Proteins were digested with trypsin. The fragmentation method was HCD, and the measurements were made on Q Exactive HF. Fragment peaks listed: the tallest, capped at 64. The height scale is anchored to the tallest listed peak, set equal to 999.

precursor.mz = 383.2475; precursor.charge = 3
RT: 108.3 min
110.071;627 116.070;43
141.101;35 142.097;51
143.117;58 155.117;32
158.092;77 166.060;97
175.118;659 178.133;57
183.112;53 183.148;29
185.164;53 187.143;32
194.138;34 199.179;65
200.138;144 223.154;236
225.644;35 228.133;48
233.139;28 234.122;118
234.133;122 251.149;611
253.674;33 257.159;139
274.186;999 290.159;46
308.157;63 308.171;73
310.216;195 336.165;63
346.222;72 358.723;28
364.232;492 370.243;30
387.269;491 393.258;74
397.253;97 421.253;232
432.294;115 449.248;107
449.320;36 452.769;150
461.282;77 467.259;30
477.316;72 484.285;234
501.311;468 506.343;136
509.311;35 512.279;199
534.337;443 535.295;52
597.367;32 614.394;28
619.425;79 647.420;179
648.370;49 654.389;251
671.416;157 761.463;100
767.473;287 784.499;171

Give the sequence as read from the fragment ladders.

The uncharged mass of the precursor at m/z 383.2475 (3+) is 1146.721 Da.

From a start of water plus a proton (19.018), the y ions read from the C-terminal end:
y1 175.118: +156.100 = R
y2 274.186: +99.068 = V
y3 387.269: +113.083 = L/I
y4 501.311: +114.042 = N
y5 614.394: +113.083 = L/I
y6 671.416: +57.022 = G
y7 784.499: +113.083 = L/I
What is left from the last y ion to MH+: 363.23 = unidentified residues

b-ion series, N-terminus onward, starting at 1.007 (a proton):
b ion 364.232: +363.225 = unidentified residues
b ion 477.316: +113.084 = L/I
b ion 534.337: +57.021 = G
b ion 647.420: +113.083 = L/I
b ion 761.463: +114.043 = N
Step from the last b ion to MH+ less water: 368.25 = unidentified residues

What the steps support is <gap 363.225>LGLNLVR; they leave the rest open. L is written for L/I.

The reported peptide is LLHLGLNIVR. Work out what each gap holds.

- LLH: calculated 363.227, observed 363.225
Calculated mass 1146.724 Da; observed 1146.721 Da.

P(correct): 99%
Peak labels:
| m/z | ion |
|---|---|
| 110.071 | Imm-H |
| 158.092 | y1-NH3 |
| 175.118 | y1 |
| 194.138 | y3 2+ |
| 199.179 | a2 |
| 200.138 | internal-LN-CO |
| 223.154 | internal-LH-CO |
| 228.133 | internal-LN |
| 251.149 | internal-LH |
| 257.159 | y2-NH3 |
| 274.186 | y2 |
| 308.171 | internal-HLG |
| 346.222 | b3-H2O |
| 364.232 | b3 |
| 370.243 | y3-NH3 |
| 387.269 | y3 |
| 421.253 | internal-LHLG |
| 449.320 | a4 |
| 452.769 | y8-NH3 2+ |
| 461.282 | y8 2+ |
| 477.316 | b4 |
| 484.285 | y4-NH3 |
| 501.311 | y4 |
| 506.343 | a5 |
| 509.311 | y9-NH3 2+ |
| 534.337 | b5 |
| 597.367 | y5-NH3 |
| 614.394 | y5 |
| 619.425 | a6 |
| 647.420 | b6 |
| 654.389 | y6-NH3 |
| 671.416 | y6 |
| 761.463 | b7 |
| 767.473 | y7-NH3 |
| 784.499 | y7 |